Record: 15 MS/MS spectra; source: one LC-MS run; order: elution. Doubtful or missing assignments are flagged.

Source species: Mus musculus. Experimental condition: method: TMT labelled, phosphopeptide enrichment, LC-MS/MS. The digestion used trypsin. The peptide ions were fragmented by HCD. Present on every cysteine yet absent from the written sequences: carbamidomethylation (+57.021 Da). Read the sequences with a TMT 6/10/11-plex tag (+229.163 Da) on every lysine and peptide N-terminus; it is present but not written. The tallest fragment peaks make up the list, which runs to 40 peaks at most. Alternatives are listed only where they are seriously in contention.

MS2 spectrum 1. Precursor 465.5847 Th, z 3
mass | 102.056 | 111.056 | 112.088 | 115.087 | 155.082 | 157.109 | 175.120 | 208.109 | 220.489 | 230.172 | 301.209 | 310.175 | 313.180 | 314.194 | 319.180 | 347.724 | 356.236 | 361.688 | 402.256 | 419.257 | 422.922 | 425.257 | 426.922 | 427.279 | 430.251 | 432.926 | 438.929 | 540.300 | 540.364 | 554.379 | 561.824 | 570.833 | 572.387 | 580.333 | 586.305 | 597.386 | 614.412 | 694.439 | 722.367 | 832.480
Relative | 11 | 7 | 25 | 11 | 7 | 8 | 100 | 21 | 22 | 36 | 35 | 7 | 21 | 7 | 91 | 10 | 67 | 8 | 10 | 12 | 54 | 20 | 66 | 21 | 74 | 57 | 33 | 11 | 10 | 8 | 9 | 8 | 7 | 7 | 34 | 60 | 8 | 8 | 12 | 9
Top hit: AESS(ph)PGLLRR
ID confidence: 85%
Alternative assignments: AES(ph)SPGLLRR, probability 10%
The fragments leave the site open.
Elemental formula: C53[13C]4H101N17[15N]O20P; Calculated monoisotopic mass: 1393.7282 Da
Peak identities (best match):
102.056: immonium E
112.088: immonium R-NH3
155.082: int(PG)
157.109: y1-H2O
175.120: y1
230.172: cleaved tag
301.209: b1
314.194: y2-NH3
347.724: y6-NH3++
356.236: y6++
402.256: a2
427.279: y3-NH3
430.251: b2
432.926: p-H3PO4+++
540.364: y4-NH3
561.824: b9-H3PO4++
586.305: b4-H3PO4
597.386: y5-NH3
614.412: y5
694.439: y6-NH3

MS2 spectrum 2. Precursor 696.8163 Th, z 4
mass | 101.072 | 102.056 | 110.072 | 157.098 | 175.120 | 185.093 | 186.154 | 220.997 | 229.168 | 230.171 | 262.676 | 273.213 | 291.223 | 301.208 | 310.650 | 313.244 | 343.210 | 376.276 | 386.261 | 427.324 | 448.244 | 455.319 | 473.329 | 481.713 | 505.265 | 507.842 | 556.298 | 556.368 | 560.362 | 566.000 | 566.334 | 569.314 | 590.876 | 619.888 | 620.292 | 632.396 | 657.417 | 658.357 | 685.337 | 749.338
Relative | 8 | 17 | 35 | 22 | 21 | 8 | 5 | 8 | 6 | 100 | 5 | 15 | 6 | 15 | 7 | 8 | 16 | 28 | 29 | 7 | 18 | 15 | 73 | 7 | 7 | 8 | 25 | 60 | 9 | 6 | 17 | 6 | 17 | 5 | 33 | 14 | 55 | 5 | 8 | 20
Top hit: AM(ox)GDEDS(ph)GDSDTS(ph)PKPSPK
ID confidence: 45%
Alternative assignments: AM(ox)GDEDSGDS(ph)DTS(ph)PKPSPK, probability 35%; AM(ox)GDEDSGDSDT(ph)S(ph)PKPSPK, probability 15%
The fragments leave the site open.
Peak identities (best match):
102.056: immonium E
157.098: int(PS-CO)
185.093: int(PS)
230.171: cleaved tag
273.213: a1
301.208: b1
376.276: y1
448.244: b2
455.319: y2-H2O
473.329: y2
505.265: b3
507.842: y5++
556.298: b4-CH4SO
556.368: y6++
560.362: y3
590.876: y7-H3PO4++
620.292: b4
657.417: y4
685.337: b5-CH4SO
749.338: b5

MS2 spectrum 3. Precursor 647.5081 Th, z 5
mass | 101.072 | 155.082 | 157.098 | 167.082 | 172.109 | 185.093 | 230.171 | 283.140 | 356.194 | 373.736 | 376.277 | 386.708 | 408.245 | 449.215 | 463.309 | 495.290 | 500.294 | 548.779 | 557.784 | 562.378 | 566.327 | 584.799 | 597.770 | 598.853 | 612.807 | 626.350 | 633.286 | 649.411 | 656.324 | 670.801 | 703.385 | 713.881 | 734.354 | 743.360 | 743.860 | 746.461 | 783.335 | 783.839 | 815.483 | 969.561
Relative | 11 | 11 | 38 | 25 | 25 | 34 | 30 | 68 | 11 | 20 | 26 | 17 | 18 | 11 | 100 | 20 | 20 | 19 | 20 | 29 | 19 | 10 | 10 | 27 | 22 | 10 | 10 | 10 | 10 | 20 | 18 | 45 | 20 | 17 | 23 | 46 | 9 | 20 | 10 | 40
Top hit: GAHAHS(ph)GPTSAGSSSVPSPGQPGS(ph)PSVSK
ID confidence: 70%
Alternative assignments: GAHAHSGPTS(ph)AGSSSVPSPGQPGS(ph)PSVSK, probability 15%; GAHAHSGPT(ph)SAGSSSVPSPGQPGS(ph)PSVSK, probability 10%
The fragments leave the site open.
Peak identities (best match):
101.072: immonium Q
155.082: int(GP)
157.098: int(PS-CO)
167.082: int(PS-H2O)
185.093: int(PS)
230.171: cleaved tag
283.140: int(PGQ)
373.736: y5++
376.277: y1
386.708: b6-H3PO4++
408.245: y6-H3PO4++
463.309: y2
495.290: b3
557.784: b10-H3PO4++
562.378: y3
566.327: b4
597.770: b10-H2O++
626.350: y11-H3PO4++
633.286: b11-H2O++
649.411: y4
670.801: b12++
703.385: b5
746.461: y5
815.483: y6-H3PO4
969.561: y8-H3PO4

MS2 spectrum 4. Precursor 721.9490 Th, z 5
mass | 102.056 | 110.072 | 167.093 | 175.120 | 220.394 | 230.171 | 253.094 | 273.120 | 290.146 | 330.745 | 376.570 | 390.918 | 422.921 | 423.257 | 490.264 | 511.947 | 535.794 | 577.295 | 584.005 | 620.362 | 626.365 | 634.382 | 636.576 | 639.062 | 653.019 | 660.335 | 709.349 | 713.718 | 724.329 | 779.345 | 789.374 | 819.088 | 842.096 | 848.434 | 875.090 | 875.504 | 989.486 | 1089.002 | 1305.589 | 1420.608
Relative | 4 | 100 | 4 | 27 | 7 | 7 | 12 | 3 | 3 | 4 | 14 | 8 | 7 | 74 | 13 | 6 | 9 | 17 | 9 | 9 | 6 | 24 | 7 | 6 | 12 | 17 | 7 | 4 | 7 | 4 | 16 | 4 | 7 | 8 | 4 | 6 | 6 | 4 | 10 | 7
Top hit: KTPEGRAS(ph)PALGSGHHDGSGDSLEM(ox)SSLDR
ID confidence: 60%
Alternative assignments: KT(ph)PEGRASPALGSGHHDGSGDSLEM(ox)SSLDR, probability 30%
The fragments leave the site open.
Peak identities (best match):
102.056: immonium E
110.072: immonium H
175.120: y1
230.171: cleaved tag
253.094: int(HD)
273.120: y2-NH3
290.146: y2
376.570: b6+++
490.264: y4
511.947: b10+++
577.295: y5
634.382: b8-H3PO4++
660.335: y6-CH4SO
724.329: y6
789.374: y7-CH4SO
875.504: b14-H3PO4++
989.486: y9-CH4SO
1305.589: y13-CH4SO

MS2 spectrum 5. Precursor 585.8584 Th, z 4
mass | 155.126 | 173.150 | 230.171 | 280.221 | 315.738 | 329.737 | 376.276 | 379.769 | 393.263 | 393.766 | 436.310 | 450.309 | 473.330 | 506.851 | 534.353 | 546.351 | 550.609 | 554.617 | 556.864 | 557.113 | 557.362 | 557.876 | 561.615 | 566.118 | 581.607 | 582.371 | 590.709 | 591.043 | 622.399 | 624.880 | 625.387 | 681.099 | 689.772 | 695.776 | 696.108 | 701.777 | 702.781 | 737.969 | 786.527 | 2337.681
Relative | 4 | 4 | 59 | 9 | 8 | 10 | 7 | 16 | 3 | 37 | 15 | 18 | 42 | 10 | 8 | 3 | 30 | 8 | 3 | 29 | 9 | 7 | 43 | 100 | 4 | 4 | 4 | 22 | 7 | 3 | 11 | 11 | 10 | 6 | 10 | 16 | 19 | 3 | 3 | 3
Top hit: KAQIITEKTS(ph)PK
ID confidence: 80%
Alternative assignments: KAQIITEKT(ph)SPK, probability 10%; KAQIIT(ph)EKTSPK, probability 10%
The fragments leave the site open.
Peak identities (best match):
230.171: cleaved tag
329.737: b2++
376.276: y1
393.766: b3++
450.309: b4++
473.330: y2
506.851: b5++
581.607: p-NH3++++
786.527: b3

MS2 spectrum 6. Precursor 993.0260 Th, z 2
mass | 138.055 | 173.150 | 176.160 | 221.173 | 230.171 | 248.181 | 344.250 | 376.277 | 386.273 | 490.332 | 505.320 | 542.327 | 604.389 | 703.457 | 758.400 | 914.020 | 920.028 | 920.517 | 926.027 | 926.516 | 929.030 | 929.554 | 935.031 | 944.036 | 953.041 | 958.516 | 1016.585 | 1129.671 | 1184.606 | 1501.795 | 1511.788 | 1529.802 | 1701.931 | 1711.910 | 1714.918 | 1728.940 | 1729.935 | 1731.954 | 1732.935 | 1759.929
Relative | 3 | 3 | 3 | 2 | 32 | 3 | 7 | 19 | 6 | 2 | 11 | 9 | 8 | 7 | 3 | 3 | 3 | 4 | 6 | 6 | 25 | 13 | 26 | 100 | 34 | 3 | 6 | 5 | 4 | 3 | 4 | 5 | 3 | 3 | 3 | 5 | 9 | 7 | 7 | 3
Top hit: RSS(ph)SELSPEVVEK
ID confidence: 50%
Alternative assignments: RS(ph)SSELSPEVVEK, probability 30%; RSSS(ph)ELSPEVVEK, probability 20%
The fragments leave the site open.
Peak identities (best match):
230.171: cleaved tag
376.277: y1
386.273: b1
505.320: y2
542.327: b3-H3PO4
604.389: y3
703.457: y4
758.400: b5-H3PO4
929.554: y6
944.036: p-H3PO4++
958.516: b7-H3PO4
1016.585: y7
1129.671: y8
1184.606: b9-H3PO4
1501.795: y12-H3PO4
1511.788: b12-H3PO4

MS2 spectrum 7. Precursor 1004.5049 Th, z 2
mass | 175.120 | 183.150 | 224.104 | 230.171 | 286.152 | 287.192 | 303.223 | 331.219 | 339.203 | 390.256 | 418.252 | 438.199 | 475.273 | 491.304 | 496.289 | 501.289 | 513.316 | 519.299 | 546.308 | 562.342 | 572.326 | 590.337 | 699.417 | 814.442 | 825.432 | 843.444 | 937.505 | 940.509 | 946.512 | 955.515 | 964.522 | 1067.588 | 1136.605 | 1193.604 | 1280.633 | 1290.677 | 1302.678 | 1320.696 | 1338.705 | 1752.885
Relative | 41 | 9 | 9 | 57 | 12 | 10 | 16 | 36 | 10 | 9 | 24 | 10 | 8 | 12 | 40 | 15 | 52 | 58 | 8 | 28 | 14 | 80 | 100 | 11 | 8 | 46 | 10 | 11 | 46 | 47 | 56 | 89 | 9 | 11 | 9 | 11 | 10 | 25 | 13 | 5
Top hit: TSTAPSS(ph)PGVDSVPLQR
ID confidence: 90%
Alternative assignments: TSTAPS(ph)SPGVDSVPLQR, probability 10%
The fragments leave the site open.
Elemental formula: C79[13C]4H140N22[15N]O32P; Calculated monoisotopic mass: 2006.9877 Da
Peak identities (best match):
175.120: y1
230.171: cleaved tag
286.152: y2-NH3
303.223: a1
331.219: b1
339.203: int(PLQ)
390.256: a2
418.252: b2
491.304: a3
496.289: y4-NH3
501.289: b3-H2O
513.316: y4
519.299: b3
562.342: a4
572.326: b4-H2O
590.337: b4
699.417: y6
814.442: y7
843.444: b7-H3PO4
955.515: p-H3PO4++
1067.588: y10
1136.605: y11-H3PO4
1320.696: y13-H3PO4

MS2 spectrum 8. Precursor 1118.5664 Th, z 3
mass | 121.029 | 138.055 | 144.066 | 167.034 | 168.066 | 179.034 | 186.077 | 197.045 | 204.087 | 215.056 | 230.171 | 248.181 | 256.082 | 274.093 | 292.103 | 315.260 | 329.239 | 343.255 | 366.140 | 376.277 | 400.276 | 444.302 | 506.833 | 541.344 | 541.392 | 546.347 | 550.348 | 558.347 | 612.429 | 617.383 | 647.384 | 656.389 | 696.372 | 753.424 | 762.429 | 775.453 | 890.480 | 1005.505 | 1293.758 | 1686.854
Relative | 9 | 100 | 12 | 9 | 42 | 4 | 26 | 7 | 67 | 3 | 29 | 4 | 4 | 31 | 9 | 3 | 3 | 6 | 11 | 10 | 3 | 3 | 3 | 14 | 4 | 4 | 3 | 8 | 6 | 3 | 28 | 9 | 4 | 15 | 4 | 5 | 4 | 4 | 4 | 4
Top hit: LTNPKS(ph)PDPDPTGQNALDDSAASM(ox)K
ID confidence: 90%
Alternative assignments: none in contention
Elemental formula: C130[13C]12H233N33[15N]3O52PS; Calculated monoisotopic mass: 3352.6467 Da
Peak identities:
230.171: cleaved tag
315.260: a1
343.255: b1
376.277: y1
444.302: b2
506.833: b5++
541.344: b6-H3PO4++
546.347: y3-CH4SO
558.347: b3
617.383: y4-CH4SO
647.384: b8-H3PO4++
696.372: b8++
753.424: b10-H3PO4++
775.453: y6-CH4SO
890.480: y7-CH4SO
1005.505: y8-CH4SO
1293.758: b8-H3PO4
1686.854: y15-CH4SO

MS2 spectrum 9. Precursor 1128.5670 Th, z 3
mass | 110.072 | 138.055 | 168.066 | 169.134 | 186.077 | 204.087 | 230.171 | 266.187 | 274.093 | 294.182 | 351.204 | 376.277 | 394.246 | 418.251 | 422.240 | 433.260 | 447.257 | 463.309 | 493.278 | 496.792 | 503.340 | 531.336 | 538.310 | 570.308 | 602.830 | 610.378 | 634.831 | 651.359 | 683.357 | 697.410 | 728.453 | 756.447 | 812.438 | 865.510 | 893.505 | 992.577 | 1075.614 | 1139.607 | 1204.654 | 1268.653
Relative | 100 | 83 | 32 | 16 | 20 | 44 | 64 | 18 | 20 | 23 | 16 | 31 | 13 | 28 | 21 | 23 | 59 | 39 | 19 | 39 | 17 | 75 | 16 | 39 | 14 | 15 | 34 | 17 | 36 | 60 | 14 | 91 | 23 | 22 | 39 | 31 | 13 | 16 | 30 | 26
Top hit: TSLPQHVM(ox)EPPVGAAAAGTS(ph)GSSLDSFSK
ID confidence: 25%
Alternative assignments: TSLPQHVM(ox)EPPVGAAAAGTSGSS(ph)LDSFSK, probability 25%; TSLPQHVM(ox)EPPVGAAAAGTSGS(ph)SLDSFSK, probability 25%; TSLPQHVM(ox)EPPVGAAAAGT(ph)SGSSLDSFSK, probability 15%
The fragments leave the site open.
Peak identities (best match):
110.072: immonium H
230.171: cleaved tag
294.182: int(PPV)
351.204: int(PPVG)
376.277: y1
418.251: b2
422.240: int(PPVGA)
447.257: b6++
463.309: y2
493.278: int(PPVGAA)
496.792: b7++
503.340: a3
531.336: b3
570.308: b8++
610.378: y3
634.831: b9++
683.357: b10++
697.410: y4
728.453: a5
756.447: b5
812.438: y5
865.510: a6
893.505: b6
992.577: b7
1075.614: b8-CH4SO
1139.607: b8
1204.654: b9-CH4SO
1268.653: b9

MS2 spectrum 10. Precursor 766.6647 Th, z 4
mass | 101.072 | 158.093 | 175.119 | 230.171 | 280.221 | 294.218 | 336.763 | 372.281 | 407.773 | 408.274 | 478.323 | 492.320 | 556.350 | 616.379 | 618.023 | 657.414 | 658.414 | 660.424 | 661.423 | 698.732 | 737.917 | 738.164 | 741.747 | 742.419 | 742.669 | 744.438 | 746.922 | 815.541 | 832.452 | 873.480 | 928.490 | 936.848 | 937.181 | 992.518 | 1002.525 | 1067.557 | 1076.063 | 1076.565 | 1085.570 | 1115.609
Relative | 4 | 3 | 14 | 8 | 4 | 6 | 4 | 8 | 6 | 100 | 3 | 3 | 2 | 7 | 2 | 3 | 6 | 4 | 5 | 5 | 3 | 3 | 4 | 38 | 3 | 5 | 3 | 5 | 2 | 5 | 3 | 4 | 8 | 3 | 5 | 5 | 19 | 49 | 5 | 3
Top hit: KLDPAQS(ph)ASRENLLEEQGSIALR
ID confidence: 45%
Alternative assignments: KLDPAQSAS(ph)RENLLEEQGSIALR, probability 45%
The fragments leave the site open.
Peak identities (best match):
101.072: immonium Q
158.093: y1-NH3
175.119: y1
230.171: cleaved tag
294.218: b1++
408.274: b3++
492.320: b5++
556.350: b6++
616.379: y6
744.438: y7
815.541: b3
873.480: y8
1002.525: y9
1076.063: y20-H3PO4++
1115.609: y10

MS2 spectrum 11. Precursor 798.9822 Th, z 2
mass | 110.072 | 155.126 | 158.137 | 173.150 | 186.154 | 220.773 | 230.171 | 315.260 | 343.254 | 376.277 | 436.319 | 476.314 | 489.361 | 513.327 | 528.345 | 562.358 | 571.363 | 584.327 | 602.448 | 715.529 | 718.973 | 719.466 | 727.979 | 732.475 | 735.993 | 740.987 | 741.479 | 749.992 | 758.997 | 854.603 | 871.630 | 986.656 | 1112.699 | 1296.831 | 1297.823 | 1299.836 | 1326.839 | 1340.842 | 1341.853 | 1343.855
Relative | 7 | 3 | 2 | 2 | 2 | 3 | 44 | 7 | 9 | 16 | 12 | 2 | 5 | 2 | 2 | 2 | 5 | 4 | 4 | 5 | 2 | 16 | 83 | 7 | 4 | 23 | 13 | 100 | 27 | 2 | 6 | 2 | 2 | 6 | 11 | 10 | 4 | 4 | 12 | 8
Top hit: ITS(ph)DRLLIK
ID confidence: 90%
Alternative assignments: IT(ph)SDRLLIK, probability 10%
The fragments leave the site open.
Elemental formula: C63[13C]8H128N15[15N]2O21P; Calculated monoisotopic mass: 1595.9417 Da
Peak identities (best match):
230.171: cleaved tag
315.260: a1
343.254: b1
376.277: y1
436.319: y5++
489.361: y2
513.327: b3-H3PO4
528.345: y7-H3PO4++
562.358: b8-H3PO4++
602.448: y3
715.529: y4
749.992: p-H3PO4++
854.603: y5-NH3
871.630: y5
986.656: y6

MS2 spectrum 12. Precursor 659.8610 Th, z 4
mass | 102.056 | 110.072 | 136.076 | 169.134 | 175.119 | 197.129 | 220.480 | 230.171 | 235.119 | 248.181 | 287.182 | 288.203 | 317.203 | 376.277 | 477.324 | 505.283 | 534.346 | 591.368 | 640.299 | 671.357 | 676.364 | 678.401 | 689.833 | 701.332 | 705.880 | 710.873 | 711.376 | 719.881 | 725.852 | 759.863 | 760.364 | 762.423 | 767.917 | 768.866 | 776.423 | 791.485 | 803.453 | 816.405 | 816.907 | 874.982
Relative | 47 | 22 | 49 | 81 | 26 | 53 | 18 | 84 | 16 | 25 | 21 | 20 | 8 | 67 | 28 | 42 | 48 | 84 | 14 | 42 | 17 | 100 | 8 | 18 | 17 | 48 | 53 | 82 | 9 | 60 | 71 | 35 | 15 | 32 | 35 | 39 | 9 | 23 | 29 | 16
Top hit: SSTPS(ph)PERQVASIPVLSGGTK
ID confidence: 95%
Alternative assignments: none in contention
Elemental formula: C105[13C]8H193N28[15N]2O39P; Calculated monoisotopic mass: 2635.3988 Da
Peak identities:
102.056: immonium E
169.134: int(PV-CO)
197.129: int(PV)
230.171: cleaved tag
287.182: y4-H2O++
317.203: b1
376.277: y1
477.324: y2
505.283: b3
534.346: y3
591.368: y4
640.299: b9++
671.357: b5-H3PO4
676.364: b11-H3PO4++
678.401: y5
689.833: b10++
719.881: b12-H3PO4++
759.863: b12-H2O++
760.364: b12-H2O++ isotope
768.866: b12++
776.423: b13-H3PO4++
791.485: y6
816.405: b13-H2O++
816.907: b13-H2O++ isotope

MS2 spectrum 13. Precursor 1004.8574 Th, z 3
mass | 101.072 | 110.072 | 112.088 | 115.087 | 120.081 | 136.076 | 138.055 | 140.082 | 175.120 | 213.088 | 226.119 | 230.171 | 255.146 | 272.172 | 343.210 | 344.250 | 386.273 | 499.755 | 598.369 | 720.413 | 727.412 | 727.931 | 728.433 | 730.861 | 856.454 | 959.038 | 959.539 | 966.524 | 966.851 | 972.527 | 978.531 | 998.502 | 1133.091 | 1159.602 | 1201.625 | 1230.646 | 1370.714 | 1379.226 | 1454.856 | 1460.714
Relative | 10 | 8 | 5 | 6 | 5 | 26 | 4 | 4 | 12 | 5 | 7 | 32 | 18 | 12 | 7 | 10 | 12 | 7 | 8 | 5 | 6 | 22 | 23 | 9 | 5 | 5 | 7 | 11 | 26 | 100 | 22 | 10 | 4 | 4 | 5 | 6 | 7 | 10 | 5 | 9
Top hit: RQHS(ph)YDTFVDLQKEEAALAPR
ID confidence: 99%
Alternative assignments: none in contention
Elemental formula: C124[13C]8H209N34[15N]2O42P; Calculated monoisotopic mass: 3011.5272 Da
Peak identities:
101.072: immonium Q
110.072: immonium H
112.088: immonium R-NH3
120.081: immonium F
136.076: immonium Y
175.120: y1
230.171: cleaved tag
255.146: y2-NH3
272.172: y2
343.210: y3
386.273: b1
499.755: b6-H3PO4++
598.369: y6
720.413: b4-H3PO4
727.412: y7
727.931: y11++
728.433: y11++ isotope
730.861: b10-H3PO4++
856.454: y8
959.038: y15++
959.539: y15++ isotope
998.502: b6-H3PO4
1454.856: y11
1460.714: b10-H3PO4

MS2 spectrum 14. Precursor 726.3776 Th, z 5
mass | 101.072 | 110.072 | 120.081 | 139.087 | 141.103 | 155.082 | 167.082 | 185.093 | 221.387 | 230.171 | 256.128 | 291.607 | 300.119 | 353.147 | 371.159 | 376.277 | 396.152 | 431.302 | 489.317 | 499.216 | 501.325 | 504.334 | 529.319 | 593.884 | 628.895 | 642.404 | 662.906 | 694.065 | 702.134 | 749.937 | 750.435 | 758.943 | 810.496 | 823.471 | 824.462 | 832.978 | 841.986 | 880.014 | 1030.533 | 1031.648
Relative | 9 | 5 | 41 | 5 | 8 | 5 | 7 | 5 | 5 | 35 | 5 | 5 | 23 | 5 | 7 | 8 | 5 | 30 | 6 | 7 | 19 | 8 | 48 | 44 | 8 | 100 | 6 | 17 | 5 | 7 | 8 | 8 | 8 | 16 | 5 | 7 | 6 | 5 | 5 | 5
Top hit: EGLLPASDQEAGGPSDIFSSSS(ph)PLDKGAK
ID confidence: 35%
Alternative assignments: EGLLPASDQEAGGPSDIFS(ph)SSSPLDKGAK, probability 15%; EGLLPASDQEAGGPSDIFSS(ph)SSPLDKGAK, probability 15%; EGLLPASDQEAGGPSDIFSSS(ph)SPLDKGAK, probability 10%
The fragments leave the site open.
Peak identities (best match):
101.072: immonium Q
120.081: immonium F
155.082: int(GP)
167.082: int(PS-H2O)
185.093: int(PS)
230.171: cleaved tag
256.128: int(PAS)
300.119: int(PSD)
371.159: int(PASD)
376.277: y1
431.302: y4++
499.216: int(PASDQ)
501.325: a3
504.334: y3
529.319: b3
593.884: y7++
642.404: b4
758.943: y11-H3PO4++
810.496: b6
1030.533: y15-NH3++

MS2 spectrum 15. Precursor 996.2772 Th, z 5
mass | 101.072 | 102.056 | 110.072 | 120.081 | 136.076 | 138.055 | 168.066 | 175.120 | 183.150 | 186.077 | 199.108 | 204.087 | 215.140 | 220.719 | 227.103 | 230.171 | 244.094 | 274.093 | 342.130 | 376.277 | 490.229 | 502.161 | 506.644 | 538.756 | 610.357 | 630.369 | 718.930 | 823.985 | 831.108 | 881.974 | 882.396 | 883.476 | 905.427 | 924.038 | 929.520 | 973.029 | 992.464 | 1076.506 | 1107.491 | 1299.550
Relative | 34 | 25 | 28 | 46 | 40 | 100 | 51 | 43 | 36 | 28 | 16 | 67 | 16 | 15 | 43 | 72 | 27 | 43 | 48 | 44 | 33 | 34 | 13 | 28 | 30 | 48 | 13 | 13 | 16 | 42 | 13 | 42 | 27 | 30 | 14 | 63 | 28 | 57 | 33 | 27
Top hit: EIASPSS(ph)PVKVEVTITDQALESM(ox)PEDCPIQDSSTTM(ox)QTER
ID confidence: 40%
Alternative assignments: EIASPS(ph)SPVKVEVTITDQALESM(ox)PEDCPIQDSSTTM(ox)QTER, probability 20%
The fragments leave the site open.
Peak identities (best match):
101.072: immonium Q
102.056: immonium E
175.120: y1
230.171: cleaved tag
342.130: int(PED)
502.161: int(PEDC)
630.369: b4
718.930: b10-H3PO4++
881.974: b12++
882.396: y7
883.476: b7-H3PO4
973.029: b14-H2O++
992.464: y9-CH4SO
1107.491: y10-CH4SO
1299.550: y11